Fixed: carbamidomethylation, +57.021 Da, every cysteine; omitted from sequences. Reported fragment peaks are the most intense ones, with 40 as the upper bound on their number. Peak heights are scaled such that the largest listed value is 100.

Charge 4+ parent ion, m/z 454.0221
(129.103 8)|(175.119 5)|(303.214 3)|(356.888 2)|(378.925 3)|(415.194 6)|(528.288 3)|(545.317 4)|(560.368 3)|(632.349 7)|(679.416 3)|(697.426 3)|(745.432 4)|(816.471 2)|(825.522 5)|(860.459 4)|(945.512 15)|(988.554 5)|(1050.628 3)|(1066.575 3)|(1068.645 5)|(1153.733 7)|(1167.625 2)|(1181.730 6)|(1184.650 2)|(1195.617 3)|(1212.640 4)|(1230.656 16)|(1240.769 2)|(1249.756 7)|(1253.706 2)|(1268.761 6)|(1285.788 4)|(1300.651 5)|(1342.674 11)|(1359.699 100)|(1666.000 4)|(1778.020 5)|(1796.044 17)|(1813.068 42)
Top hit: FKRKHKKDISQNKR [near certain]
PTMs: none; Molecular formula: C79H137N29O20; Calculated monoisotopic mass: 1812.0595 Da; Precursor mass error: -0.1 ppm; Share of listed intensity explained: 38%; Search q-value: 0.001; Measured neutral mass: 1812.059 Da; Specificity: one end was not made by the enzyme
Peak annotations: 175.119 y1, 303.214 y2, 545.317 y4, 632.349 y5, 745.432 y6, 860.459 y7, 988.554 y8, 1253.706 y10, 1666.000 y13, 560.368 b4, 697.426 b5, 825.522 b6, 1068.645 b8, 356.888 b8^3, 1181.730 b9, 1268.761 b10, 528.288 y4-17, 679.416 b5-18, 1050.628 b8-18, 1153.733 a9, 1240.769 a10, 1813.068 precursor

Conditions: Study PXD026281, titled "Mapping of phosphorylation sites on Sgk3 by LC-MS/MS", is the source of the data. The origin of the sample is Homo sapiens. Sample details: strain: HEK 293T cells (expression host); material: purified recombinant Sgk3 protein; extract: GluC digest. Proteolysis was carried out with Glu-C. Instrument for these spectra: Q Exactive. Multiply charged fragments may be listed at their singly charged m/z, since the data were charge-deconvoluted.